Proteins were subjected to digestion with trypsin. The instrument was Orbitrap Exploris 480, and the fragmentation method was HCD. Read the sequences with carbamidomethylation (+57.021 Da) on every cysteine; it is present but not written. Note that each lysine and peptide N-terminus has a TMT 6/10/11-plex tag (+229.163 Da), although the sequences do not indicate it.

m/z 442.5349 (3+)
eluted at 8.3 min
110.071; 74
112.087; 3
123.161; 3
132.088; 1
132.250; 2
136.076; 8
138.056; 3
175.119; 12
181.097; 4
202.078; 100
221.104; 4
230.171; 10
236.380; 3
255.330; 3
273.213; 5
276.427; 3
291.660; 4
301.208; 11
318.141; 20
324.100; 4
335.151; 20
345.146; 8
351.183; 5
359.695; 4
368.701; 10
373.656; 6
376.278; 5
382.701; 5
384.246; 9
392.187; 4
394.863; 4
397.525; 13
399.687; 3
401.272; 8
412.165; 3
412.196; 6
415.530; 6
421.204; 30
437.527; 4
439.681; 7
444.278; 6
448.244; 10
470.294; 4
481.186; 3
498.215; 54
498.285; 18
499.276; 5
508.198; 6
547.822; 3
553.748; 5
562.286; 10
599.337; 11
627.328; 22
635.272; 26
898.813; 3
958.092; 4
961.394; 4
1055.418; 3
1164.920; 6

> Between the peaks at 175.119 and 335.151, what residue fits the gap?
Peak-to-peak difference 160.032; matches cysteine (C) with carbamidomethylation, residue mass 160.031.

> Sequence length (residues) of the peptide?
Peptide length = 8 residues.

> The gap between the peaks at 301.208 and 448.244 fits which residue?
gap=147.036; residue=methionine (M) with oxidation; residue mass=147.035

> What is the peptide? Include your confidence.
1) AM(+15.99)NEHYCR [99%]

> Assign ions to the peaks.
110.07  immonium H
112.09  immonium R-NH3
136.08  immonium Y
175.12  y1
230.17  intact tag
273.21  a1
301.21  b1
318.14  y4^2+
324.10  internal-YC
335.15  y2
373.66  y5-H2O^2+
384.25  b2-CH4SO
421.20  precursor-CH4SO^3+
439.68  y6^2+
448.24  b2
481.19  y3-NH3
498.22  y3
498.29  b3-CH4SO
562.29  b3
627.33  b4-CH4SO
635.27  y4
961.39  y7-CH4SO

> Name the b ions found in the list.
b1, b2 and b3.

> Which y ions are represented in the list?
y1, y2, y3, y4 and y6.

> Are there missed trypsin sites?
Missed cleavages: none.

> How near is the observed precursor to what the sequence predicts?
The calculated value is m/z 442.5358, and the resulting error is -2.0 ppm.